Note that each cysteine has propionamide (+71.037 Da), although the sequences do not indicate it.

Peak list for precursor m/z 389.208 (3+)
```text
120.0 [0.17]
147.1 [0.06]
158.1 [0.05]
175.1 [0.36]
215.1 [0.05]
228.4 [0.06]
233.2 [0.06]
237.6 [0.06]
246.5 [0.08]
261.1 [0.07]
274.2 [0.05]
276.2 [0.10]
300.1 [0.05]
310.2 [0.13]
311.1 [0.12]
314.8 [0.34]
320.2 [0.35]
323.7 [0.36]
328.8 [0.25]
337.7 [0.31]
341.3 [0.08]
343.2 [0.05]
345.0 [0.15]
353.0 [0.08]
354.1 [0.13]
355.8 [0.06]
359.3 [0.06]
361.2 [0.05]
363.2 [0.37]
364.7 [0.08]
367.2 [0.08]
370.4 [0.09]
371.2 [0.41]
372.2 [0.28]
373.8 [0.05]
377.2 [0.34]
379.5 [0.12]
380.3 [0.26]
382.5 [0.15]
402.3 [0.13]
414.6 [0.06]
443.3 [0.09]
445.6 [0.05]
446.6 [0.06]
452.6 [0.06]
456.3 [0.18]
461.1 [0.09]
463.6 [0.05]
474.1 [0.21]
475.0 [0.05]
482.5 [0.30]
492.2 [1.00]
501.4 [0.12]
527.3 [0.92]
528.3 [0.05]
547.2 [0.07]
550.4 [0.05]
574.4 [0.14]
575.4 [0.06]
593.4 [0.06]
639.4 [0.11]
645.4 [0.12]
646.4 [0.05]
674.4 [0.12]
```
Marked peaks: y1 +K = 147.1, y2 +E = 276.2, y3 +S = 363.2, y4 +E = 492.2, y5 +F = 639.4, y5++ = 320.2, y6++ +A = 355.8, b3 +KVL = 341.3, b4 +D = 456.3, b5 +A = 527.3, b6 +F = 674.4, b6++ = 337.7, b7++ +E = 402.3, b6-H2O++ = 328.8, b9-H2O++ = 501.4, imm(F) = 120.0, b5 M+1 = 528.3
Plausible peptides:
1. KVLDAFESEK, almost certain
Modifications: none | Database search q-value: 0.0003 | Precursor neutral mass: 1164.602 Da | Residues whose order the peaks leave open: K1-L3

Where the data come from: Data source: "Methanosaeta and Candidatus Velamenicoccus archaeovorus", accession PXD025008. Sample conditions: run type: fraction series; organism: Methanosaeta and Candidatus Velamenicoccus archaeovorus (enrichment culture); material: cells; medium: methanogenic medium with limonene as carbon source; extract: 10 000 S pellet (10kS cells); fraction: gel slice 10. Enzyme used for proteolysis: trypsin. Spectra from LTQ Orbitrap Velos, fragmentation method CID. Low-resolution MS/MS; allow 0.5 m/z on fragment masses.